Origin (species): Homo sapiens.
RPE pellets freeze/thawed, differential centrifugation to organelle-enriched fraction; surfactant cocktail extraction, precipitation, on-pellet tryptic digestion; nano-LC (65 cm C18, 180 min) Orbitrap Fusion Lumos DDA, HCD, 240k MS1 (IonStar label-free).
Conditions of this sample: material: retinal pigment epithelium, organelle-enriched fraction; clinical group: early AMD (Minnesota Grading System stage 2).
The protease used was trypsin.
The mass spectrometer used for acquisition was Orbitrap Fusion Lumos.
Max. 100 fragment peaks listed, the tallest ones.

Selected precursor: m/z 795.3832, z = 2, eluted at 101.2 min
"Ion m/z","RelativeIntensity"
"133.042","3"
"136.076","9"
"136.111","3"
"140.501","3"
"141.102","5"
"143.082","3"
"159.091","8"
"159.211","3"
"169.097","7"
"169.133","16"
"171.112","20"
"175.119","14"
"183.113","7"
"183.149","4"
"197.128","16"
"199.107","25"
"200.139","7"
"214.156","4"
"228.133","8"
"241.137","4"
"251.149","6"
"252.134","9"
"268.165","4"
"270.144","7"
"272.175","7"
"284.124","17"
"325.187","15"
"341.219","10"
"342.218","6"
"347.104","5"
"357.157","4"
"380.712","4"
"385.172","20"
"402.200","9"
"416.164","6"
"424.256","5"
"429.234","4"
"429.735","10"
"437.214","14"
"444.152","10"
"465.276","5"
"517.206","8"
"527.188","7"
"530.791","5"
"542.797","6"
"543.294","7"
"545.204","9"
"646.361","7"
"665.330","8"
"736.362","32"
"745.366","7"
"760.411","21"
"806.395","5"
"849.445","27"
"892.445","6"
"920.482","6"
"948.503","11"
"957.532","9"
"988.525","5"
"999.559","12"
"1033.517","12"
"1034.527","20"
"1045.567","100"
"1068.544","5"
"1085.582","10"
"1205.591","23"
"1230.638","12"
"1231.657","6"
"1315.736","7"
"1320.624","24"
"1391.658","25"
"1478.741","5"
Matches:
* TPADC[+57.0215]PVIAIDS[+27.9949]FR (90%)
Modified residues: carbamidomethylation on C5 and formylation on S12; Elemental formula: C69H108N18O23S; Calculated mass: 1588.7555 Da; Mass error: -2.3 ppm; Matched intensity: 59%; Bond coverage: 10 of 13; Source protein: Endoplasmic reticulum resident protein 44 (ERP44, Q9BS26); Location: 314-327; Precursor neutral mass: 1588.752 Da; Residues whose order the peaks leave open: T1-P2, I10-D11, S12-F13
Labelled peaks: 1045.57: y9; 736.36: y6; 849.45: y7; 1391.66: y12; 199.11: b2; 1320.62: y11; 1205.59: y10; 385.17: b4; 171.11: a2; 284.12: PAD internal; 197.13: PV internal; 169.13: PV-CO internal; 175.12: y1; 437.21: y3; 948.50: y8; 444.15: PADC[+57.0215] internal; 252.13: b3-H2O; 545.20: b5; 517.21: a5; 665.33: y5; 169.10: PA internal; 527.19: b5-H2O; 270.14: b3; 141.10: PA-CO internal; 347.10: ADC[+57.0215] internal; 357.16: C[+57.0215]PV internal; 133.04: imm. C(cam)